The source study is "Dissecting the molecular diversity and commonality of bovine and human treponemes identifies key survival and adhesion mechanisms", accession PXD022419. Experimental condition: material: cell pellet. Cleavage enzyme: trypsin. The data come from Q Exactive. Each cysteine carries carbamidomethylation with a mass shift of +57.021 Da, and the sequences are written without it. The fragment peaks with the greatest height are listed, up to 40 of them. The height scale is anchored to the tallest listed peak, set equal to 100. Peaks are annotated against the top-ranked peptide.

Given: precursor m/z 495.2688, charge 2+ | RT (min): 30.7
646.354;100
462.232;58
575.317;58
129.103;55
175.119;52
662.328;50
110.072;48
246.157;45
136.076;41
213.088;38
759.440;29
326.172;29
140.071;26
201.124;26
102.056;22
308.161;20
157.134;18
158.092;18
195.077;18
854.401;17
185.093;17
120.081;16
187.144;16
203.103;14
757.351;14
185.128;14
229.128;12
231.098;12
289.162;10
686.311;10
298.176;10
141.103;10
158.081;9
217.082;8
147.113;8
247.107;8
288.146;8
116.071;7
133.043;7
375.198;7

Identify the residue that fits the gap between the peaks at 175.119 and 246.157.
The match is alanine (A): gap 71.038, residue mass 71.037.

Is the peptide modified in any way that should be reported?
No modification to report.

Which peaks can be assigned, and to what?
102.056 a_1
157.134 internal-IA-CO
158.092 y_1-NH3
175.119 y_1
185.128 internal-IA
201.124 internal-IS
203.103 a_2
213.088 b_2-H2O
217.082 internal-SE
229.128 y_2-NH3
231.098 b_2
246.157 y_2
326.172 b_3-H2O
375.198 y_3
462.232 y_4
575.317 y_5
646.354 y_6
759.440 y_7

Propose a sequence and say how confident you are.
- ETIAISEAR - 99%

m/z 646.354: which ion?
m/z 646.354 is labelled y_6, which refers to the last 6 residues (AISEAR), charge 1+.

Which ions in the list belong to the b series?
b2.

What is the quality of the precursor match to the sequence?
Error +4.2 ppm vs. calculated m/z 495.2667.